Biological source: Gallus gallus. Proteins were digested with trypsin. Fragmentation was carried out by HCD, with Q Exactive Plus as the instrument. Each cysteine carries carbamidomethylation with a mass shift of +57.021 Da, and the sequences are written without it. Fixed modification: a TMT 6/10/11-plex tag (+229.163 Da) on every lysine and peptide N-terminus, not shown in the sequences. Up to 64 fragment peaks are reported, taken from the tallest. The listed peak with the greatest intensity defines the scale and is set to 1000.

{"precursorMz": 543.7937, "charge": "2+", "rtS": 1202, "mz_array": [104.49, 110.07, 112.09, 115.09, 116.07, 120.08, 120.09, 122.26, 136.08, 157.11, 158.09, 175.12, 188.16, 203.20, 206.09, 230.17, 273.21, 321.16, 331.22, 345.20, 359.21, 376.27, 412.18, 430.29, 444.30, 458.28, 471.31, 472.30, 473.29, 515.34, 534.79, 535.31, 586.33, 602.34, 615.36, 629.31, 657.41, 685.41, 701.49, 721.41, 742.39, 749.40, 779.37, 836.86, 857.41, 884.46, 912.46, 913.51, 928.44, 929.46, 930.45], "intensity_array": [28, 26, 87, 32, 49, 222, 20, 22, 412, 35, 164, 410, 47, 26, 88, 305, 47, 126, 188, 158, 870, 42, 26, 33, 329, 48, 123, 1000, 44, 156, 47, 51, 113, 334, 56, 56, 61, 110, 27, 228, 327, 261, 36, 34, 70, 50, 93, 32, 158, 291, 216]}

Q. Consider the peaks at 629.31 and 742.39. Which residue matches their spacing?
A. With a residue mass of 113.08, leucine or isoleucine (L/I) matches the gap of 113.08.

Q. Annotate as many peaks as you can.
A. [(175.12, "y1"), (629.31, "y5"), (742.39, "y6"), (345.20, "b1"), (458.28, "b2"), (602.34, "b4"), (749.40, "b5"), (912.46, "b6"), (157.11, "y1-H2O"), (158.09, "y1-NH3"), (321.16, "y2-NH3"), (430.29, "a2"), (721.41, "a5"), (534.79, "prec-H2O++"), (112.09, "Imm-R-NH3"), (120.08, "Imm-F"), (136.08, "Imm-Y"), (230.17, "whole tag")]

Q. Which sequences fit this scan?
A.
1. DLSGFYR (95%)

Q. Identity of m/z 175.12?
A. Assignment for m/z 175.12: y1, i.e. the last residue (R), charge 1+.

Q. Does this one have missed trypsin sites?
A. None present.

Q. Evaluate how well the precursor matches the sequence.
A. Error +1.8 ppm vs. calculated m/z 543.7927.